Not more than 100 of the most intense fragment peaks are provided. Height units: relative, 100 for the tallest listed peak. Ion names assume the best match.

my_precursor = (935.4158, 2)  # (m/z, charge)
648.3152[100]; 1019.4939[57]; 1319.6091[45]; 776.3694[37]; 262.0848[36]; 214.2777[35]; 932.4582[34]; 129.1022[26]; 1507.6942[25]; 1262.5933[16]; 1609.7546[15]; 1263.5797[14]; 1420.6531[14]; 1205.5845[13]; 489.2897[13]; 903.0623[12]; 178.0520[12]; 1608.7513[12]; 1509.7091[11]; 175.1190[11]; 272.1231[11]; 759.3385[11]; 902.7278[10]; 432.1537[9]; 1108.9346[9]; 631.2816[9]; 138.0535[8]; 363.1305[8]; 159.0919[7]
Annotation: imm(W) 159.09 | y1 175.12 | b2 262.08 | b3 363.13 | b4-H2O 432.15 | y5-NH3 631.28 | y5 648.32 | y6-NH3 759.34 | y6 776.37 | y8 932.46 | y9 1019.49 | y10 1205.58 | y11 1262.59 | y12 1319.61 | y13 1420.65 | y14 1507.69 | y15 1608.75 | y15 isotope 1609.75
Hits:
- TC[Carbamidomethyl]TSTGGWSGVQPTC[Propionamide]TR, moderate, 70%
- another sequence or form, very weak, 30%

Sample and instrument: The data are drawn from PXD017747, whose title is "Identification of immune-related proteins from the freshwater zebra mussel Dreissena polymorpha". Species sampled: Dreissena polymorpha. Proteins were subjected to digestion with trypsin. Measured on Q Exactive HF.